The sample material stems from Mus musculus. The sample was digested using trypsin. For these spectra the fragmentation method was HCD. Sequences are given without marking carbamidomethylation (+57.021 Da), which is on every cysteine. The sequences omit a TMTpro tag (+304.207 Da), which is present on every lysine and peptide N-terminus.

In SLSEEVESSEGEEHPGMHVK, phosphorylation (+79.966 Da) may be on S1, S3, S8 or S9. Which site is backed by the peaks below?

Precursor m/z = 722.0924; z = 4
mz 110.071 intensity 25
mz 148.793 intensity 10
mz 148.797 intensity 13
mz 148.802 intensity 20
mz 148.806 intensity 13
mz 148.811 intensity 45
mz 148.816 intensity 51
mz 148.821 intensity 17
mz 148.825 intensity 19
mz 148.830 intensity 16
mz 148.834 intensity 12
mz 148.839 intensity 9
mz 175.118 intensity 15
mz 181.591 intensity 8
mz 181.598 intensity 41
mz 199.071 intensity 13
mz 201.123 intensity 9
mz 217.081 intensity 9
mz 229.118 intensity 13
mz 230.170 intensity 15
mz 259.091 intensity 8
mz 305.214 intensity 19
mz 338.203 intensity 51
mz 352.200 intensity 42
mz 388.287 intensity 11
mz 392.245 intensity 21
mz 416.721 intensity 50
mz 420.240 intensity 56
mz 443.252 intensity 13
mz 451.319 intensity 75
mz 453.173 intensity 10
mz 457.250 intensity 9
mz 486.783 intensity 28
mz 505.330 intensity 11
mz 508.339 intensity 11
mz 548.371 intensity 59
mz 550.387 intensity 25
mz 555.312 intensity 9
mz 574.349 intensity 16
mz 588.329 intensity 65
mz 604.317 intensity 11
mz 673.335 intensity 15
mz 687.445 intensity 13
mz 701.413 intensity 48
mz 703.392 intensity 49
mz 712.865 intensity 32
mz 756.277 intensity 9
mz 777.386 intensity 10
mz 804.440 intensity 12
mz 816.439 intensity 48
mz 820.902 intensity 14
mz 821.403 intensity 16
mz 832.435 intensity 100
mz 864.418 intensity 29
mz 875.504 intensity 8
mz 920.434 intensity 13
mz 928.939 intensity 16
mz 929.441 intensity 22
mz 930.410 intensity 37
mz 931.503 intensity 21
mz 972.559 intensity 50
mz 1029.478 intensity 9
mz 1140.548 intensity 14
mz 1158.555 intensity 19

Modification site S3, peptide SLS[+79.9663]EEVESSEGEEHPGMHVK. When tested against b1 at 392.245 and b2 at 505.330, the placement at S3 holds and the placement at S1 does not. The ion evidence from y13++ at 864.418, y14++ at 928.939 and b5 at 930.410 matches a modified S3 and not a modification on S8. Localization to S3 is in line with y13++ at 864.418, y14++ at 928.939 and b5 at 930.410; localization to S9 is not.

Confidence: high
Matched peaks:
Imm-H 110.071
intact tag 305.214
b1 392.245
y1 451.319
int. GEEH 453.173
y6++ 486.783
b2 505.330
y2 550.387
y7++ 555.312
b3-H3PO4 574.349
y3 687.445
b4-H3PO4 703.392
y10++ 712.865
y11++ 777.386
y12++ 820.902
y12++ iso1 821.403
b5-H3PO4 832.435
y13++ 864.418
y5 875.504
y14-NH3++ 920.434
y14++ 928.939
y14++ iso1 929.441
b5 930.410
b6-H3PO4 931.503
y6 972.559
b6 1029.478